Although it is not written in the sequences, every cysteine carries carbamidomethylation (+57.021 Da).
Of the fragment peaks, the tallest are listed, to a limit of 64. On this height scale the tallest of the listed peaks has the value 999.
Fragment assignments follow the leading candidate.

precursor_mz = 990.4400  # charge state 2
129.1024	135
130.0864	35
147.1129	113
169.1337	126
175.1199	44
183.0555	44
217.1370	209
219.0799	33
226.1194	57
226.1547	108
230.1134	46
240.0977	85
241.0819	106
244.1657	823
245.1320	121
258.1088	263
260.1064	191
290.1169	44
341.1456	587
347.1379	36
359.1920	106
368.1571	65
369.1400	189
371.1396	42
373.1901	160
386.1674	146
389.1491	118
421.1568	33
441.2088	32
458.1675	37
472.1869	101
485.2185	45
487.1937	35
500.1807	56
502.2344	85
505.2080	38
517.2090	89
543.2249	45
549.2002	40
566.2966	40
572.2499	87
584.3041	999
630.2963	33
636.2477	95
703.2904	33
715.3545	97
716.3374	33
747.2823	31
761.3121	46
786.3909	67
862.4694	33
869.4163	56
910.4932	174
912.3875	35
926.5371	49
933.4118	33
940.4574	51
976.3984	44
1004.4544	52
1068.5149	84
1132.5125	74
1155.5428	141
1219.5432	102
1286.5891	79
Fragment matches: 147.11 = y1 | 244.17 = y2 | 359.19 = y3 | 584.30 = y5 | 933.41 = y8 | 1004.45 = y9 | 1132.51 = y11 | 1219.54 = y12 | 245.13 = b2 | 373.19 = b3 | 502.23 = b4 | 630.30 = b5 | 129.10 = y1-H2O | 130.09 = y1-NH3 | 226.15 = y2-H2O | 566.30 = y5-H2O | 869.42 = y8-CH4SO | 940.46 = y9-CH4SO | 1068.51 = y11-CH4SO | 1155.54 = y12-CH4SO | 1286.59 = y13-CH4SO | 217.14 = a2 | 219.08 = int. MS | 226.12 = int. PQ | 230.11 = int. QE-CO | 240.10 = int. QE-H2O | 258.11 = int. QE | 260.11 = int. MQ | 290.12 = int. AAM[+15.9949] | 341.15 = int. PQD | 347.14 = int. QMS | 368.16 = int. QEQ-H2O | 371.14 = int. MQE-H2O | 386.17 = int. QEQ | 389.15 = int. MQE | 421.16 = int. AM[+15.9949]AM | 472.19 = int. MPQD | 517.21 = int. MQEQ
Suggested sequence: IMQEQMSGAAM[+15.9949]AMPQDPK, 98%
Modified residues: oxidation on M11; Cleavages seen: 12 of 17; Residues the ladder does not order: I1-M2, G8-A9, M11-M13, P14-Q15

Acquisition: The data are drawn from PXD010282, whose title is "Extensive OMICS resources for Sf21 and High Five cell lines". The study covers Spodoptera frugiperda and Trichoplusia ni. Conditions of this sample: strain: Sf21; material: cells; extract: tryptic peptides, high pH reversed-phase prefractionated; method: MaxQuant Andromeda peak list, HCD FTMS. The sample was digested using trypsin. The software merged each recognised isotope cluster into one peak at charge 1.